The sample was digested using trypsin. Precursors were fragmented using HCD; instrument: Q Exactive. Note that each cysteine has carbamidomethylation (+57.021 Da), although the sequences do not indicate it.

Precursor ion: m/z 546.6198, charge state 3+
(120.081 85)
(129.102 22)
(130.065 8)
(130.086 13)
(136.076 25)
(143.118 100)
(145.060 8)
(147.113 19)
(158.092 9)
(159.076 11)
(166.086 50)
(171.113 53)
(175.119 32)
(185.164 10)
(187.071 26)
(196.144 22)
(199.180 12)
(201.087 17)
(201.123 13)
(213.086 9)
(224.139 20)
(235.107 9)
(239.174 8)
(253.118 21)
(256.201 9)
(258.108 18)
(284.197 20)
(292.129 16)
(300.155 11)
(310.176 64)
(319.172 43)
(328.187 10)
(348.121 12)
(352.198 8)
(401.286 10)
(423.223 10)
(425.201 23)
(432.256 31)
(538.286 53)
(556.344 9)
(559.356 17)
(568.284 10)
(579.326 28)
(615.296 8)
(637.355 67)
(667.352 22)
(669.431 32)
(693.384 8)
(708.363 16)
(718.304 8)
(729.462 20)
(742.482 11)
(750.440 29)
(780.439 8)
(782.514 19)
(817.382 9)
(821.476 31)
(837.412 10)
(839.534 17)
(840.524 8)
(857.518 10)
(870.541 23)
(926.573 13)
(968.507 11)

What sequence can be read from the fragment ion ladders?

From precursor m/z 546.6198 and charge 3+, the neutral mass comes to 1636.838 Da.

The y-ion series, read from the C-terminus, with a start of 19.018 (water plus a proton):
y1 147.113: +128.095 = K
y2 310.176: +163.063 = Y
y3 425.201: +115.025 = D
y4 538.286: +113.085 = L/I
y5 637.355: +99.069 = V
y6 750.440: +113.085 = L/I
y7 821.476: +71.036 = A
y8 968.507: +147.031 = M(+15.99)
The gap from the last y ion to the whole peptide (MH+) is 669.34, which corresponds to residues left unassigned

b series, reading in from the N-terminus, initial value a proton (1.007):
b2 171.113: +170.106 = a gap (could be A + V, or G + L/I, in either order)
b3 284.197: +113.084 = L/I
b? 817.382: +533.185 = residues left unassigned

Given the precursor mass, the b ion at 284.197 and the y ion at 968.507 break bonds that are 386.15 apart: residues left unassigned

These steps get as far as [170.106 Da]L[386.15 Da]M[+15.9949]ALVLDYK, leaving the gaps open. I and L are not distinguished.

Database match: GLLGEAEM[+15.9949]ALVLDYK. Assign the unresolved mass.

170.106 = GL (calculated 170.106)
386.15 = GEAE (calculated 386.144)
Whole peptide: calculated 1636.838 Da, measured 1636.838.

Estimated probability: 0.99
Marked peaks: 147.113 = y1, 310.176 = y2, 425.201 = y3, 538.286 = y4, 637.355 = y5, 750.440 = y6, 821.476 = y7, 968.507 = y8, 171.113 = b2, 284.197 = b3, 817.382 = b8, 129.102 = y1-H2O, 130.086 = y1-NH3, 143.118 = a2, 256.201 = a3, 258.108 = int. GEA, 300.155 = int. LGE, 328.187 = int. VLD, 348.121 = int. AEM[+15.9949], 136.076 = immonium Y